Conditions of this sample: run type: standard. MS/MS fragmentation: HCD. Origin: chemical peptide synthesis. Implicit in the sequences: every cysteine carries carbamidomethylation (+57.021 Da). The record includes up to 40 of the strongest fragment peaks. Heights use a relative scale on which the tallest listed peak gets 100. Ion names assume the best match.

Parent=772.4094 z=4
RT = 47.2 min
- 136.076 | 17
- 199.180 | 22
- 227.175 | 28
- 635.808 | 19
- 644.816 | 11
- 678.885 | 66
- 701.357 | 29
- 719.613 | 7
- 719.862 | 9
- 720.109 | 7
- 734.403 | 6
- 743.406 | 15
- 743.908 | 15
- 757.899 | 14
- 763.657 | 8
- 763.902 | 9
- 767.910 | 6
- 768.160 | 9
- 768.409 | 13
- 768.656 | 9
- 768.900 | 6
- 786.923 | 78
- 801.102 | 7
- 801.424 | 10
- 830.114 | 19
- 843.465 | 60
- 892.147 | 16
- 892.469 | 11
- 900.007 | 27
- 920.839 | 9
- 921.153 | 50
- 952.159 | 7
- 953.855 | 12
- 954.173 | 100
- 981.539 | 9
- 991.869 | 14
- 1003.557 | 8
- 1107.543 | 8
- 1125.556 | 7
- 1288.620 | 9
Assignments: {"136.076": "Y immonium", "199.180": "internal-LL-CO", "227.175": "internal-LL", "635.808": "b_12-H2O++", "644.816": "b_12++", "678.885": "y_12++", "701.357": "b_13++", "734.403": "y_13-H2O++", "743.406": "y_13++", "743.908": "y_13++ isotope", "757.899": "b_14++", "767.910": "precursor-H2O++++", "768.160": "precursor-NH3++++", "768.409": "precursor-NH3++++ isotope", "768.656": "precursor-NH3++++ 2nd isotope", "768.900": "precursor-NH3++++ 3rd isotope", "786.923": "y_14++", "843.465": "y_15++", "900.007": "y_16++", "981.539": "y_17++", "1003.557": "y_9", "1107.543": "b_11-H2O", "1125.556": "b_11", "1288.620": "b_12"}
Best candidate: AFALKSADFSSYLLSEPQKPFTQLAAQK [high]
PTMs: none | Elemental formula: C143H220N34O42 | Calculated monoisotopic mass: 3085.6124 Da | Error: -1.3 ppm | Explained intensity: 63% | Order taken from the database: A1-S11, P17-K19, P20-K28